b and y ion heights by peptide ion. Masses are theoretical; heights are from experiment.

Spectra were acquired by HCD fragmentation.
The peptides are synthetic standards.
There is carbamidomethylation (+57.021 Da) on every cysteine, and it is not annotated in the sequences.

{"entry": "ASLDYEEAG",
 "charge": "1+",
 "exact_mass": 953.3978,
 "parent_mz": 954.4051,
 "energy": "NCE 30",
 "mz_values": [147.08, 159.08, 272.16, 276.12, 387.19, 405.16, 550.25, 679.29, 808.34],
 "intensity_values": [10, 28, 9, 12, 100, 6, 28, 31, 27],
 "annotation": ["y2", "b2", "b3", "y3", "b4", "y4", "b5", "b6", "b7"]}

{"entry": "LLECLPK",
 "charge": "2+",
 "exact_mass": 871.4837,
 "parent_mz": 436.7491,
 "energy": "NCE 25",
 "mz_values": [147.11, 227.18, 244.17, 356.22, 357.25, 380.21, 516.25, 517.28, 646.32, 759.41],
 "intensity_values": [2, 23, 22, 1, 3, 6, 2, 11, 100, 41],
 "annotation": ["y1", "b2", "y2", "b3", "y3", "y6²⁺", "b4", "y4", "y5", "y6"]}

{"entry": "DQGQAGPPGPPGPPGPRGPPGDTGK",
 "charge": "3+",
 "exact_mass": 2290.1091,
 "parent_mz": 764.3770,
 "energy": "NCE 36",
 "mz_values": [147.11, 204.13, 239.12, 244.09, 301.11, 305.18, 420.21, 429.17, 500.21, 557.23, 568.30, 574.28, 616.82, 645.33, 671.34, 693.86, 728.36, 742.39, 770.90, 810.90, 819.42, 859.42, 867.95, 896.46, 931.98, 981.51, 1024.52, 1135.59, 1232.64, 1289.66, 1386.71, 1483.77, 1540.79, 1637.84],
 "intensity_values": [10, 10, 2, 71, 25, 31, 3, 17, 16, 5, 2, 4, 10, 9, 7, 24, 7, 90, 39, 5, 57, 8, 100, 37, 12, 2, 5, 4, 8, 4, 7, 2, 2, 2],
 "annotation": ["y1", "y2", "y5²⁺", "b2", "b3", "y3", "y4", "b4", "b5", "b6", "y12²⁺", "y6", "y13²⁺", "y14²⁺", "y7", "y15²⁺", "y8", "y16²⁺", "y17²⁺", "b18²⁺", "y18²⁺", "b19²⁺", "y19²⁺", "y20²⁺", "y21²⁺", "y10", "y23²⁺", "y12", "y13", "y14", "y15", "y16", "y17", "y18"]}

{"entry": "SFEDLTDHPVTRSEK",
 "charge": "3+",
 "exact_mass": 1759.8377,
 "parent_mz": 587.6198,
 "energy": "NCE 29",
 "mz_values": [147.11, 235.11, 364.15, 408.73, 477.26, 479.18, 534.78, 585.30, 620.34, 641.84, 699.35, 719.40, 763.88, 816.46, 837.41, 953.52, 1068.54, 1169.59],
 "intensity_values": [1, 21, 2, 5, 14, 2, 3, 20, 3, 18, 42, 2, 100, 24, 4, 7, 2, 8],
 "annotation": ["y1", "b2", "b3", "y7²⁺", "y8²⁺", "b4", "y9²⁺", "y10²⁺", "y5", "y11²⁺", "y12²⁺", "y6", "y13²⁺", "y7", "y14²⁺", "y8", "y9", "y10"]}

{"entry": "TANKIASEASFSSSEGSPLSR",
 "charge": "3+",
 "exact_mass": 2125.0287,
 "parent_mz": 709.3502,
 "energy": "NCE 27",
 "mz_values": [173.09, 175.12, 236.65, 262.15, 287.14, 375.24, 408.22, 415.23, 416.71, 443.74, 460.23, 472.29, 487.25, 503.74, 528.31, 559.32, 560.79, 577.28, 599.35, 604.30, 616.34, 620.79, 647.82, 656.31, 686.38, 691.33, 745.38, 755.85, 815.43, 827.88, 832.42, 886.46, 919.45, 920.46, 973.49, 977.48, 1006.48, 1120.56, 1153.55, 1207.60, 1240.58, 1294.63],
 "intensity_values": [8, 4, 5, 6, 2, 2, 6, 6, 4, 8, 2, 40, 12, 2, 10, 20, 4, 4, 16, 12, 100, 3, 2, 2, 6, 7, 43, 2, 13, 2, 51, 15, 45, 22, 25, 2, 43, 8, 7, 5, 4, 2],
 "annotation": ["b2", "y1", "y4²⁺", "y2", "b3", "y3", "b8²⁺", "b4", "y8²⁺", "b9²⁺", "y9²⁺", "y4", "b10²⁺", "y10²⁺", "b5", "y5", "b11²⁺", "y11²⁺", "b6", "b12²⁺", "y6", "y12²⁺", "b13²⁺", "y13²⁺", "b7", "b14²⁺", "y7", "b15²⁺", "b8", "b17²⁺", "y8", "b9", "y9", "y18²⁺", "b10", "y19²⁺", "y10", "b11", "y11", "b12", "y12", "b13"]}

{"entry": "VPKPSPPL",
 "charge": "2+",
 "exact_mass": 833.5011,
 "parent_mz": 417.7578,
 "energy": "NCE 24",
 "mz_values": [197.13, 229.15, 303.68, 325.22, 326.21, 352.21, 368.22, 422.28, 509.31, 510.29, 606.36, 638.39, 735.44],
 "intensity_values": [5, 19, 14, 3, 15, 18, 100, 1, 8, 8, 13, 15, 55],
 "annotation": ["b2", "y2", "b6²⁺", "b3", "y3", "b7²⁺", "y7²⁺", "b4", "b5", "y5", "b6", "y6", "y7"]}

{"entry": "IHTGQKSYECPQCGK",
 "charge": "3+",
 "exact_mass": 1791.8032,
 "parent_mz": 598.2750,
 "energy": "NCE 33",
 "mz_values": [147.11, 204.13, 251.15, 295.14, 352.20, 364.16, 375.16, 376.71, 409.22, 458.24, 492.22, 521.21, 522.76, 537.28, 589.28, 602.77, 628.77, 651.30, 692.80, 715.33, 721.31, 749.31, 771.84, 840.37, 878.35, 1041.41, 1044.51, 1128.44, 1204.54, 1256.54],
 "intensity_values": [6, 15, 100, 9, 10, 34, 5, 2, 1, 1, 6, 1, 2, 4, 80, 4, 12, 1, 3, 1, 15, 36, 65, 6, 20, 14, 1, 25, 1, 6],
 "annotation": ["y1", "y2", "b2", "y5²⁺", "b3", "y3", "y6²⁺", "b7²⁺", "b4", "b8²⁺", "y4", "y8²⁺", "b9²⁺", "b5", "y5", "b10²⁺", "y10²⁺", "b11²⁺", "y11²⁺", "b12²⁺", "y12²⁺", "y6", "y13²⁺", "y14²⁺", "y7", "y8", "b9", "y9", "b10", "y10"]}

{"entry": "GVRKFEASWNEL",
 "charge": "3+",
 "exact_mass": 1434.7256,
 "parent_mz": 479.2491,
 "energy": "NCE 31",
 "mz_values": [132.10, 157.10, 261.14, 294.68, 313.20, 359.21, 394.72, 438.24, 441.29, 531.28, 562.27, 588.30, 652.82, 717.40, 788.44, 875.47, 1061.55],
 "intensity_values": [100, 4, 4, 3, 11, 7, 14, 37, 8, 31, 3, 59, 34, 15, 19, 15, 5],
 "annotation": ["y1", "b2", "y2", "b5²⁺", "b3", "b6²⁺", "b7²⁺", "b8²⁺", "b4", "b9²⁺", "y9²⁺", "b10²⁺", "b11²⁺", "b6", "b7", "b8", "b9"]}